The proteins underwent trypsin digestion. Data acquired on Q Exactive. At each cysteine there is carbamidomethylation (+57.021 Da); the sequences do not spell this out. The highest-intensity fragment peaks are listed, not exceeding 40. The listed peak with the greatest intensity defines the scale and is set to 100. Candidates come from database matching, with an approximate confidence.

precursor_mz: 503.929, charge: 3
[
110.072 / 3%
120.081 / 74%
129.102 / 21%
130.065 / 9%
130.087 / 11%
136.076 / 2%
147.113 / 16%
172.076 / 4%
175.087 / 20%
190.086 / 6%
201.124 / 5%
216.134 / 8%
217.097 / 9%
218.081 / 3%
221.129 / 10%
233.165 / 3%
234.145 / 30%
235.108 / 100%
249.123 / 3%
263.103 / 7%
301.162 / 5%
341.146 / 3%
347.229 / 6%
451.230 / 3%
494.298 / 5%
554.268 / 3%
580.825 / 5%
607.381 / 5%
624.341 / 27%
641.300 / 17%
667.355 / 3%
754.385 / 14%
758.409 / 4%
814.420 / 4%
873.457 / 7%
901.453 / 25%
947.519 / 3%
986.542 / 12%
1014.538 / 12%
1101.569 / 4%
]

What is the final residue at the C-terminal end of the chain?
K, that is, lysine.

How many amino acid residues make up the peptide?
Length: 13 residues.

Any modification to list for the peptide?
The answer is no.

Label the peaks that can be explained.
120.081 immonium F, 129.102 y1-H2O, 130.087 y1-NH3, 147.113 y1, 201.124 internal-IS, 216.134 y2-H2O, 234.145 y2, 235.108 a2, 263.103 b2, 301.162 internal-SGR, 341.146 internal-PQD, 347.229 y3, 494.298 y4, 580.825 y10(2+), 607.381 y5, 624.341 y11(2+), 947.519 y8

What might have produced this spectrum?
DFSGRPQDLFISK
Probability correct: 99%
Close rivals: none found

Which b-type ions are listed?
b2.